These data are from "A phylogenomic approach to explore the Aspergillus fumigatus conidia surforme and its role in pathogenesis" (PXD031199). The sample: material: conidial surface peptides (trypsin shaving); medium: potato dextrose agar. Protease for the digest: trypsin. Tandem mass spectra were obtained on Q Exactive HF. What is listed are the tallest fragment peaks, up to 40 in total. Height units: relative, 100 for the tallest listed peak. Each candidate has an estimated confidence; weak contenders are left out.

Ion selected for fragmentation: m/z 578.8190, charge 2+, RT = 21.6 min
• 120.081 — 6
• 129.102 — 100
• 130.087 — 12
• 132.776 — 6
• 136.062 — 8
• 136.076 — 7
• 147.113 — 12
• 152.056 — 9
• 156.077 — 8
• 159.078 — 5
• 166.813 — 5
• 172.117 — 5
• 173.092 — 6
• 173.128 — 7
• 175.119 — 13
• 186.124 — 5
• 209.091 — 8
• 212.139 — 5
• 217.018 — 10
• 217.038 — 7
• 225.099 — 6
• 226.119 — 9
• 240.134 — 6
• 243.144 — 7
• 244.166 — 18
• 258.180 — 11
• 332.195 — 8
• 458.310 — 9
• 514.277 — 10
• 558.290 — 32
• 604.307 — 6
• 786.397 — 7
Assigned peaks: y1 +K at 147.11, y4 +GGA at 332.20, y6 +PE at 558.29, y8 +DI at 786.40, b2 +KN at 243.14, y1-H2O at 129.10, y1-NH3 at 130.09, b2-NH3 at 226.12
Peptide call: KNKDIPEGGAK (confidence 99%)
Cleavages seen: 5 of 10 | Observed mass: 1155.623 Da